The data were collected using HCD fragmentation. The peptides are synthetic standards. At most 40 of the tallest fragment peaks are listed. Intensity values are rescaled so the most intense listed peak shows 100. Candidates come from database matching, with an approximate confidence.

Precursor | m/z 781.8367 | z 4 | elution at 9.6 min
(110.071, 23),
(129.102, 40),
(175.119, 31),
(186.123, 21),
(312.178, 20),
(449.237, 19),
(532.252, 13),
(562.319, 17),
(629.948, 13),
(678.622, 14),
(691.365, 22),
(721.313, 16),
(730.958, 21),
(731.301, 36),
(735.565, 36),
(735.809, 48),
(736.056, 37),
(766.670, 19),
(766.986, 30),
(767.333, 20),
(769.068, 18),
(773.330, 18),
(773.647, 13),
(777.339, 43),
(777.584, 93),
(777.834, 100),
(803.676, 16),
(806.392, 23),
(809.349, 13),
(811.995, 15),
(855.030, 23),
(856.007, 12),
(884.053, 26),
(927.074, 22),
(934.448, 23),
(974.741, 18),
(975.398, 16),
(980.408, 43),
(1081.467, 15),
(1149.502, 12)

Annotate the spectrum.
y1 = 175.119, y2 = 312.178, y3 = 449.237, y4 = 562.319, y5 = 691.365, y6 = 806.392, y7 = 934.448, y8^2+ = 532.252, y15^3+ = 629.948, y19^2+ = 1149.502, y19^3+ = 766.670, y20^3+ = 809.349, y21^3+ = 855.030, y22^3+ = 884.053, y23^3+ = 927.074, y24^3+ = 980.408, b2 = 186.123, b19^3+ = 730.958, b20^3+ = 773.647, b21^3+ = 811.995, p-18^4+ = 777.339, p-17^4+ = 777.584, H immonium = 110.071, p-17^4+ 13C = 777.834

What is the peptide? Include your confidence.
GKC(cam)ESHQHGSEEREEGSHEQDELHHR
How sure: 99%
Alternatives: none found

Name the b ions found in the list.
b2, b19, b20 and b21.